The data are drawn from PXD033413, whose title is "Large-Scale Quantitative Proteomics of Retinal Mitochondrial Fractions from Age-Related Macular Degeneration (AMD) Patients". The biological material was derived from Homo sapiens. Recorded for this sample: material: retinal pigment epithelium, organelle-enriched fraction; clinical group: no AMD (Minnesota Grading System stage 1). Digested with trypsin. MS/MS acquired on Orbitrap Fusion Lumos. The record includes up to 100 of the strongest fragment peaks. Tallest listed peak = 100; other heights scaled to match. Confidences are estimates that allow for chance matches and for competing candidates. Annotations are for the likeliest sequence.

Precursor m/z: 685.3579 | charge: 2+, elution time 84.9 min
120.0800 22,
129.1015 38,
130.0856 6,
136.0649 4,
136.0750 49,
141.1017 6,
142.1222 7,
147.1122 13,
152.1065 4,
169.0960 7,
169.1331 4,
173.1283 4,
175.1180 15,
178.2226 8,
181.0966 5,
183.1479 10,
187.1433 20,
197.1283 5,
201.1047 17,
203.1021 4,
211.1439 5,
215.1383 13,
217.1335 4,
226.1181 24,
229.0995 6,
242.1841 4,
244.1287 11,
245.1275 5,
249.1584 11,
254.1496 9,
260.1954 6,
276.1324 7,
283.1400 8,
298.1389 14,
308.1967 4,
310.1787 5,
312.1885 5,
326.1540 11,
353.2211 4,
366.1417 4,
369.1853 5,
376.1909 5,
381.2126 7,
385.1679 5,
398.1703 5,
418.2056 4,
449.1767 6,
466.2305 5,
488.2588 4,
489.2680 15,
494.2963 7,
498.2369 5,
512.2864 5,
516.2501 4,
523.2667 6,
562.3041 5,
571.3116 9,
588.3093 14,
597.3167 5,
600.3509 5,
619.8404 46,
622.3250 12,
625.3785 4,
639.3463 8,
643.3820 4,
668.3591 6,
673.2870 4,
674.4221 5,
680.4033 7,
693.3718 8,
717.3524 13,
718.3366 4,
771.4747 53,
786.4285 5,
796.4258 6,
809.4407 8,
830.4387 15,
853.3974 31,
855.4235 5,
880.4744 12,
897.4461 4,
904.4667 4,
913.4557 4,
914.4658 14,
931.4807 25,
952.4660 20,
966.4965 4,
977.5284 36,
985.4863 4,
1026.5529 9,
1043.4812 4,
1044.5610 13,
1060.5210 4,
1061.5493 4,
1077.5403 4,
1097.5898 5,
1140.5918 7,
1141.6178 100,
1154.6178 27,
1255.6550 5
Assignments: 175.1180 -> y1 | 418.2056 -> y3 | 588.3093 -> y5 | 717.3524 -> y6 | 830.4387 -> y7 | 931.4807 -> y8 | 1044.5610 -> y9 | 1141.6178 -> y10 | 571.3116 -> y10 2+ | 619.8404 -> y11 2+ | 229.0995 -> b2 | 326.1540 -> b3 | 914.4658 -> y8-NH3 | 1026.5529 -> y9-H2O | 562.3041 -> y10-H2O 2+ | 201.1047 -> a2 | 308.1967 -> internal-PPL | 312.1885 -> internal-PLT
Top hit: MPPLTLEGIQDR - firm
Calculated monoisotopic mass: 1368.7071 Da
Precursor mass error: -4.3 ppm
Matched intensity: 30%
Cleavages seen: 9 of 11
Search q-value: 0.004
Measured neutral mass: 1368.701 Da
Termini: one end was not made by the enzyme